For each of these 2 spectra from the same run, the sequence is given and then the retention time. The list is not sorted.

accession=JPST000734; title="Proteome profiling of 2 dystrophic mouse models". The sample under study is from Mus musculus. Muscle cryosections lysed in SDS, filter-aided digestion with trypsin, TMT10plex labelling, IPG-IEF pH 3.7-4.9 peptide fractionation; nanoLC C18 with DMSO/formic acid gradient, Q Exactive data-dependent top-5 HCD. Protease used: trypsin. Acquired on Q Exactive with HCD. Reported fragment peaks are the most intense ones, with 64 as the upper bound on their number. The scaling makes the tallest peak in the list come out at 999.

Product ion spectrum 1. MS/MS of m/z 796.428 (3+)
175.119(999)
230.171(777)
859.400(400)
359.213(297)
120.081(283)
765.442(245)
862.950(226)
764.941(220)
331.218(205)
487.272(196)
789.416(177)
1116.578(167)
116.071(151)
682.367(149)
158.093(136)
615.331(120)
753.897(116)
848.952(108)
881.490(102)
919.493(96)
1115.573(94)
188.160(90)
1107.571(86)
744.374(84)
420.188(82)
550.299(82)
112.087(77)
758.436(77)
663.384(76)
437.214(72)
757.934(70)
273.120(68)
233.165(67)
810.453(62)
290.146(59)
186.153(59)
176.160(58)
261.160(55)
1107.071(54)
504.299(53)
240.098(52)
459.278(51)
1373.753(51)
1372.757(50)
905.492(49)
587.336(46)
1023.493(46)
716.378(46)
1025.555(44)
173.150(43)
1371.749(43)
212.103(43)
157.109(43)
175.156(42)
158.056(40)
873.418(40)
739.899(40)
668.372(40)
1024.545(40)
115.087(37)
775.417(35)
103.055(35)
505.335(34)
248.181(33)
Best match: [+229.1629]-EQQEDFK[+229.1629]E[+14.0157]AFLLFDR
Reliability: 90%
Assignments:
  112.087 imm R-17
  120.081 imm F
  157.109 y1-18
  158.093 y1-17
  175.119 y1
  230.171 tag ion
  233.165 internal FL-28
  261.160 internal FL
  273.120 y2-17
  290.146 y2
  331.218 a1
  359.213 b1
  420.188 y3-17
  437.214 y3
  459.278 a2
  487.272 b2
  505.335 internal FK[+229.1629]
  550.299 y4
  587.336 a3
  615.331 b3
  663.384 y5
  682.367 b7^2
  716.378 a4
  744.374 b4
  753.897 b8^2
  764.941 y10^2
  765.442 y10^2+i
  789.416 b9^2
  810.453 y6
  859.400 b5
  862.950 b10^2
  881.490 y7
  919.493 b11^2
  1024.545 y8
  1025.555 y8+i
tR = 56.4 min

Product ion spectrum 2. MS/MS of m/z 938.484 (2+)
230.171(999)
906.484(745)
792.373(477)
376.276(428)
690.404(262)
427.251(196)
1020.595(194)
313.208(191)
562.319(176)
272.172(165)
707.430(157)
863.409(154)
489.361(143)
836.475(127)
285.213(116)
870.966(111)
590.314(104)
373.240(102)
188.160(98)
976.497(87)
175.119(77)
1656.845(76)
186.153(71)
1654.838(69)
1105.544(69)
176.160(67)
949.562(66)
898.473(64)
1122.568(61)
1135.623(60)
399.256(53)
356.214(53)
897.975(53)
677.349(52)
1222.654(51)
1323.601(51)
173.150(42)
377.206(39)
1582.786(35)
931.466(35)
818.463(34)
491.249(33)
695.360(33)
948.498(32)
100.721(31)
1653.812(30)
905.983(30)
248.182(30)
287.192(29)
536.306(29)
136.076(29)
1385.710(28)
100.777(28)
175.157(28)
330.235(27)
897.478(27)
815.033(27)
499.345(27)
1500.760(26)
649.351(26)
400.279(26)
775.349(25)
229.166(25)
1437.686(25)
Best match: [+229.1629]-M[+15.9949]NYSDAIEW[+31.9898]LK[+229.1629]
Reliability: 90%
Assignments:
  136.076 imm Y
  230.171 tag ion
  376.276 y1
  377.206 b1
  427.251 b2-64
  489.361 y2
  491.249 b2
  590.314 b3-64
  677.349 b4-64
  690.404 y3-17
  707.430 y3
  792.373 b5-64
  818.463 y4-18
  836.475 y4
  863.409 b6-64
  906.484 parent-64^2
  949.562 y5
  976.497 b7-64
  1020.595 y6
  1105.544 b8-64
  1135.623 y7
  1222.654 y8
  1323.601 b9-64
  1385.710 y9
tR = 51.7 min